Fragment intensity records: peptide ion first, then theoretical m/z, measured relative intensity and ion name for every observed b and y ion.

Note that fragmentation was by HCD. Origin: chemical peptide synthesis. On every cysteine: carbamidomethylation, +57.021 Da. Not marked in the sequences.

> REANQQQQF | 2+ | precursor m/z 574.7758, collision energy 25
[294.145,35.3] y(2)
[364.178,33.6] b(6)^2+
[428.207,41.5] b(7)^2+
[492.236,57.5] b(8)^2+
[599.290,42.4] b(5)
[727.348,82.6] b(6)
[855.407,100.0] b(7)
[983.465,25.0] b(8)

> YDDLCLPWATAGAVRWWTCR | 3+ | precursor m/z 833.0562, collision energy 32
[175.119,3.9] y(1)
[279.098,9.1] b(2)
[335.150,0.4] y(2)
[394.124,37.4] b(3)
[436.197,0.4] y(3)
[507.209,6.2] b(4)
[596.296,0.6] y(9)^2+
[631.814,1.6] y(10)^2+
[667.239,5.6] b(5)
[682.338,3.7] y(11)^2+
[717.857,3.9] y(12)^2+
[780.323,1.8] b(6)
[808.356,1.3] y(5)
[810.896,4.8] y(13)^2+
[859.423,100.0] y(14)^2+
[915.965,23.9] y(15)^2+
[995.980,21.0] y(16)^2+
[1052.522,3.9] y(17)^2+
[1110.036,4.5] y(18)^2+
[1167.549,2.2] y(19)^2+

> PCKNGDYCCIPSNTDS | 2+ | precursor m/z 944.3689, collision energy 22
[620.252,100.0] y(6)
[672.277,10.0] b(6)
[733.336,5.3] y(7)
[783.810,5.6] b(13)^2+
[834.334,4.5] b(14)^2+
[835.340,6.9] b(7)
[891.848,22.6] b(15)^2+
[995.371,7.8] b(8)
[1155.402,4.9] b(9)
[1268.486,90.4] b(10)

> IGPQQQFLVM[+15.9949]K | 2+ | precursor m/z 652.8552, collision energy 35
[147.113,95.1] y(1)
[171.113,49.5] b(2)
[268.166,17.3] b(3)
[294.148,100.0] y(2)
[393.217,43.6] y(3)
[396.224,9.9] b(4)
[506.301,30.5] y(4)
[519.276,6.2] y(8)^2+
[524.283,9.2] b(5)
[567.802,61.6] y(9)^2+
[596.313,28.6] y(10)^2+
[781.428,20.3] y(6)
[799.410,21.4] b(7)
[909.486,25.5] y(7)
[1037.545,9.7] y(8)

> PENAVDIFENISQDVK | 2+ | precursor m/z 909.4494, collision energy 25
[147.113,10.7] y(1)
[227.103,16.9] b(2)
[246.181,17.7] y(2)
[341.146,25.0] b(3)
[361.208,10.1] y(3)
[412.183,43.8] b(4)
[489.267,8.3] y(4)
[511.251,48.5] b(5)
[576.299,30.3] y(5)
[626.278,40.8] b(6)
[689.383,7.8] y(6)
[703.862,0.6] y(12)^2+
[739.362,26.2] b(7)
[796.402,4.4] y(14)^2+
[803.426,21.7] y(7)
[860.923,2.4] y(15)^2+
[886.430,14.7] b(8)
[932.468,31.4] y(8)
[1015.473,9.7] b(9)
[1079.537,89.8] y(9)
[1129.516,4.9] b(10)
[1192.621,37.4] y(10)
[1242.600,13.0] b(11)
[1307.648,100.0] y(11)
[1329.632,3.5] b(12)
[1406.716,34.9] y(12)
[1457.691,3.3] b(13)
[1477.753,11.0] y(13)
[1572.718,12.8] b(14)
[1591.796,20.7] y(14)
[1671.786,7.6] b(15)
[1720.839,0.9] y(15)

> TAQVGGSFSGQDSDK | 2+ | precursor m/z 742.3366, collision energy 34
[147.113,4.9] y(1)
[173.092,27.7] b(2)
[262.140,4.7] y(2)
[301.151,57.7] b(3)
[349.172,11.6] y(3)
[400.219,7.0] b(4)
[442.193,0.5] y(8)^2+
[457.241,0.9] b(5)
[464.199,16.7] y(4)
[592.257,5.3] y(5)
[592.265,5.3] y(12)^2+
[649.279,25.4] y(6)
[656.294,0.6] y(13)^2+
[736.311,38.0] y(7)
[883.379,20.3] y(8)
[970.411,13.0] y(9)
[1027.433,26.1] y(10)
[1084.454,100.0] y(11)
[1183.523,40.5] y(12)
[1311.581,1.7] y(13)

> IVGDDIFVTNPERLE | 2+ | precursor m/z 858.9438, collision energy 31
[148.060,1.7] y(1)
[213.160,47.8] b(2)
[270.181,8.0] b(3)
[385.208,10.9] b(4)
[417.246,16.0] y(3)
[500.235,44.4] b(5)
[546.288,3.4] y(4)
[552.788,0.8] y(9)^2+
[613.319,11.8] b(6)
[643.341,80.3] y(5)
[728.875,2.4] b(13)^2+
[757.384,37.9] y(6)
[760.388,9.2] b(7)
[785.417,0.7] b(14)^2+
[802.402,2.0] y(14)^2+
[858.432,94.8] y(7)
[859.456,28.9] b(8)
[957.500,61.6] y(8)
[960.504,1.0] b(9)
[1074.547,1.3] b(10)
[1104.568,100.0] y(9)
[1217.652,16.2] y(10)
[1332.679,12.7] y(11)
[1447.706,4.6] y(12)
[1456.743,1.3] b(13)
[1504.728,46.8] y(13)
[1603.796,3.1] y(14)